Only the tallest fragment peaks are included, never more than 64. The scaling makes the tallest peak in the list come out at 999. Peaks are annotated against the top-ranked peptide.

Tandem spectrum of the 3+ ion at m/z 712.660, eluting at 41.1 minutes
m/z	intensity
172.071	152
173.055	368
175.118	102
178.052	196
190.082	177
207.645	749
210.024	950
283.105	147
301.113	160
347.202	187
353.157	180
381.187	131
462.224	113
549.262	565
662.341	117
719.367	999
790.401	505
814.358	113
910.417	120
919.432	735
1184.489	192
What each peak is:
y1: 175.12
y3: 347.20
y4: 462.22
y5: 549.26
y6: 662.34
y7: 719.37
y8: 790.40
b2: 173.06
b3: 301.11
b3-H2O: 283.11
Candidate: DGQPLFHDESGYAGLSDTAR - 0.99
Monoisotopic mass: 2134.9556 Da
Explained intensity: 47%
Bond coverage: 9 of 19
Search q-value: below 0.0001
Precursor neutral mass: 2134.958 Da
Residues whose order the peaks leave open: D1-G2, P4-Y12, T18-A19

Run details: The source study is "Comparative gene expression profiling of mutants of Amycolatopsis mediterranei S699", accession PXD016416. The sample was prepared from Amycolatopsis mediterranei S699. Sample conditions: material: cells. Enzymatic digestion was performed using trypsin. The experiment used Q Exactive as its mass spectrometer.